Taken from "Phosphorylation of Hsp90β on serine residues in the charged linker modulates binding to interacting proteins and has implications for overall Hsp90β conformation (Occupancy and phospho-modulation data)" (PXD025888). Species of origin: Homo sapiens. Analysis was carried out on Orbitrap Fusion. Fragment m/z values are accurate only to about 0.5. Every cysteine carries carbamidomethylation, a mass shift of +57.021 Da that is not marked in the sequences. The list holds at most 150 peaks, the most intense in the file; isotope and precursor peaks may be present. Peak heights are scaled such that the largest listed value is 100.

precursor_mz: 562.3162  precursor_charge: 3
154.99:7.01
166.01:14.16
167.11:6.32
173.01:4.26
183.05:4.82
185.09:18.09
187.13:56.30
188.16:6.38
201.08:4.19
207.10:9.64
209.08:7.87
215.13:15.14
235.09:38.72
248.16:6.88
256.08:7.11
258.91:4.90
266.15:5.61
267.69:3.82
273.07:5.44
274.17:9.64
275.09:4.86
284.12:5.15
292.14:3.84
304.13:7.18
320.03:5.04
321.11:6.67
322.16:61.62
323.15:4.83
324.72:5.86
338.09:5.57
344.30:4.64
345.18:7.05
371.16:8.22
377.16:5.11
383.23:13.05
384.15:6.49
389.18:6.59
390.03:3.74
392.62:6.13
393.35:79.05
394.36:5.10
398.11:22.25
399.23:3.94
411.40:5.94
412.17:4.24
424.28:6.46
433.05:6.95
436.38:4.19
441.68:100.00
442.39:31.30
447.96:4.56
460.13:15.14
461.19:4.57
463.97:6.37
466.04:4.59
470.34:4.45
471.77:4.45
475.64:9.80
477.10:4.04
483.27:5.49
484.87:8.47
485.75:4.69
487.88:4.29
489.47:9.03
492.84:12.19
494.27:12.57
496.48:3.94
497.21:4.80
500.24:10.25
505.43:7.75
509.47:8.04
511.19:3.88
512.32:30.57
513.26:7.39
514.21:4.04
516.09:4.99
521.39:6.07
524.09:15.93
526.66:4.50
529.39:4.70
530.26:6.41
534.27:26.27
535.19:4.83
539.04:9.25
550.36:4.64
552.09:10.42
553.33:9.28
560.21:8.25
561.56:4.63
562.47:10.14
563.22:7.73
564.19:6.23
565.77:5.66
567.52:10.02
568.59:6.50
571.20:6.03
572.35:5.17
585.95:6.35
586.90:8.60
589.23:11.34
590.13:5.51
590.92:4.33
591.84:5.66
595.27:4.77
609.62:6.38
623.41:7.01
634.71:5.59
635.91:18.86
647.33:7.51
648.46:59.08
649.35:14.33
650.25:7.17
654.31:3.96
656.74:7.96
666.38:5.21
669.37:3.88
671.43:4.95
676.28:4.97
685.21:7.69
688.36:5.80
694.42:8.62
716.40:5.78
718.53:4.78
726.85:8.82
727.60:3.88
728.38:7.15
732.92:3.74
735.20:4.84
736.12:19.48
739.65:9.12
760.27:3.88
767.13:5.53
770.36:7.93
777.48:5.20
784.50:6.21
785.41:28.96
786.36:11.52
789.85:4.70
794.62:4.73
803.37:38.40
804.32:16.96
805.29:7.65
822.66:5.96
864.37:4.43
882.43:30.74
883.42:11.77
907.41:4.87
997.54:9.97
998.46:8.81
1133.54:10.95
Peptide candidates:
#1 TLEAHK(+8)DPHK(+8)EVVR(+10), 99%
Explained intensity: 42%; From protein: CLIP-associating protein 2 (CLASP2, O75122); Order not fixed by the main ion series: T1-L2, E3-A4
What each peak is:
y1 185.09
y2 284.12
y3 383.23
y4 512.32
y5 648.46
y6 785.41
y7 882.43
y7++ 441.68
y8 997.54
y9 1133.54
y9++ 567.52
y10++ 635.91
y12++ 736.12
b2 215.13
b6 688.36
b7 803.37
y4-H2O 494.27
y12-H2O++ 726.85
b5-H2O 534.27
a2 187.13
y6++ or b7-H2O++ 393.35
y4 isotope 513.26
b5-H2O isotope 535.19
y5 isotope 649.35
y6 isotope 786.36
b7 isotope 804.32
y7 isotope 883.42